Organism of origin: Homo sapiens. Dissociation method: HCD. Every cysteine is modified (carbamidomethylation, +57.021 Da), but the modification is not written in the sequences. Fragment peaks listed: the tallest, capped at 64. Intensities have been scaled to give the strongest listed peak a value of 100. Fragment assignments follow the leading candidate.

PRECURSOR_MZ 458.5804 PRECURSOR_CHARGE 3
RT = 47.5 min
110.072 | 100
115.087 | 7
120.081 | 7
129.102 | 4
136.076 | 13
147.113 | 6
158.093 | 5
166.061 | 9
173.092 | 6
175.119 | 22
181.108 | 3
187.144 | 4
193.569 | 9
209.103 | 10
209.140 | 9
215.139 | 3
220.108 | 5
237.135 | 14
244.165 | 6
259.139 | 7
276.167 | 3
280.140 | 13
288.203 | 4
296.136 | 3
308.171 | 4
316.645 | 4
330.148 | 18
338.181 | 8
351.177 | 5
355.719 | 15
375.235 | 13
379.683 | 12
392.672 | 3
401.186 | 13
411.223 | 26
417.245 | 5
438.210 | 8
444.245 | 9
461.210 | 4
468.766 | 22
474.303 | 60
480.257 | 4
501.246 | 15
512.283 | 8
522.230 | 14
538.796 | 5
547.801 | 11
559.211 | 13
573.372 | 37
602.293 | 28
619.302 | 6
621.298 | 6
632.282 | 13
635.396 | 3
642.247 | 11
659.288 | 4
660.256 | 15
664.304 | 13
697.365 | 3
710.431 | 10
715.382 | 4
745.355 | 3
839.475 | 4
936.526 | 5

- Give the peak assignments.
  175.12: y1 | 276.17: y2 | 375.24: y3 | 474.30: y4 | 573.37: y5 | 710.43: y6 | 355.72: y6++ | 839.48: y7 | 936.53: y8 | 468.77: y8++ | 512.28: y9++ | 547.80: y10++ | 411.22: y11+++ | 280.14: b2 | 351.18: b3 | 438.21: b4 | 664.30: b6 | 401.19: b7++ | 158.09: y1-NH3 | 259.14: y2-NH3 | 538.80: y10-H2O++ | 115.09: a1 | 181.11: internal-HA-CO | 209.10: internal-HA | 209.14: internal-HV-CO | 237.14: internal-HV | 296.14: internal-HAS | 110.07: imm(H)

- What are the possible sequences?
  (+43.01)-VHASPEHVVVTR, 0.99